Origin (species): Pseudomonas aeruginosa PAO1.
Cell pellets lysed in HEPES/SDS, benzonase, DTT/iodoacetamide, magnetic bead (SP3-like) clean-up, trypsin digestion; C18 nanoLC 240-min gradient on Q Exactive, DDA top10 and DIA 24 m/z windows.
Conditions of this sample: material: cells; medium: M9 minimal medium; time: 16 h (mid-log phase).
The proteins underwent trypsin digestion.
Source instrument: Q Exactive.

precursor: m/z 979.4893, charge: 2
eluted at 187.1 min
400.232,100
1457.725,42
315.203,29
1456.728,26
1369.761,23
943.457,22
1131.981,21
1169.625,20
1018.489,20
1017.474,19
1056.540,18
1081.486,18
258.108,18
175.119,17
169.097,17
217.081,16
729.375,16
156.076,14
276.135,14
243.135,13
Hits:
* MNDDLSLLLNSLNDPQR (fairly confident)
Formula: C81H136N24O30S
Theoretical neutral mass: 1956.9575 Da
Error: +3.3 ppm
Share of listed intensity explained: 37%
Backbone bonds with an ion: 5 of 16
Protein's organism: Pseudomonas aeruginosa
Observed mass: 1956.964 Da
Identified fragments: 175.119: y1 | 400.232: y3 | 943.457: y8 | 1056.540: y9 | 1169.625: y10